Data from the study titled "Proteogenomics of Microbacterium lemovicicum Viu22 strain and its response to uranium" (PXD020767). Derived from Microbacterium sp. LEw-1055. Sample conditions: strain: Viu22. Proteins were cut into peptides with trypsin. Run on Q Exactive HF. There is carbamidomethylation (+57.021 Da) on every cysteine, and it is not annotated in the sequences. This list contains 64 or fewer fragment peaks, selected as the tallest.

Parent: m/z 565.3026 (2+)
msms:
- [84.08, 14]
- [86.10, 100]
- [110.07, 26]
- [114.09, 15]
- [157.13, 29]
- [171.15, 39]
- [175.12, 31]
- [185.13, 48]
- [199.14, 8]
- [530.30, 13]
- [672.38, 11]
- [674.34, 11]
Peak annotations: 175.12 (y1 +R), 530.30 (y5), 672.38 (y7 +AA), 185.13 (b2 +LA), 157.13 (a2), 86.10 (Imm-L/I)
Potential peptides:
- LAASDAAGQGLR, 90%
Modified residues: none
Mass error: +1.7 ppm
Share of listed intensity explained: 67%
Neutral mass: 1128.591 Da
Order not shown by the fragments: L1-A2, A3-D5, G8-L11